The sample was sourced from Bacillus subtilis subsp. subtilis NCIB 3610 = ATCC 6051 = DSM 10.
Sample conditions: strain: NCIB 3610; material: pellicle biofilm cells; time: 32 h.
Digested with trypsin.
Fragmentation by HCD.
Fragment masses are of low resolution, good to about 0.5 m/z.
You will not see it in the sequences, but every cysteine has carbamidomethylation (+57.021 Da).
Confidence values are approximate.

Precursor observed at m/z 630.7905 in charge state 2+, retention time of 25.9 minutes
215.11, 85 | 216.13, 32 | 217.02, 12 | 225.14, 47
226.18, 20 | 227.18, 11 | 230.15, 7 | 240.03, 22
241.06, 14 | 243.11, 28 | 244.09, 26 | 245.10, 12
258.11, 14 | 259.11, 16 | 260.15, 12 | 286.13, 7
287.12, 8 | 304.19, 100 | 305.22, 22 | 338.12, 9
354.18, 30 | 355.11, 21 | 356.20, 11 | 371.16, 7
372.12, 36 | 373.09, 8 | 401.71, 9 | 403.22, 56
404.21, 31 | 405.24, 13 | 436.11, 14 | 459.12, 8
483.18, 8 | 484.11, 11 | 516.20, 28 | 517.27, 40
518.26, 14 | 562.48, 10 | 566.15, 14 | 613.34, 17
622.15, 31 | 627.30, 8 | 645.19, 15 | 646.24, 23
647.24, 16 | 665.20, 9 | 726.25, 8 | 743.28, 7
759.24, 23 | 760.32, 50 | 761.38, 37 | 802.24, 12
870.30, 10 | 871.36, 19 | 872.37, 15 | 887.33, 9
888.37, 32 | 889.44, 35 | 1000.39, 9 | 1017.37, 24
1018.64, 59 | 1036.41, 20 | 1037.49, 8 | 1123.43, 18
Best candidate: HSSFHVFDER (75%); HSFSHVFDER (25%)
The peaks leave doubt about the order of one residue pair.
Matched peaks for the first candidate: {"b2": 225.14, "y2-H2O": 286.13, "y2-NH3": 287.12, "y2": 304.19, "y6++": 401.71, "b4": 459.12, "y9++": 562.48, "y4": 566.15, "precursor-H2O++": 622.15, "y5": 665.20, "y6": 802.24, "y8": 1036.41, "y8 M+1": 1037.49, "y9": 1123.43}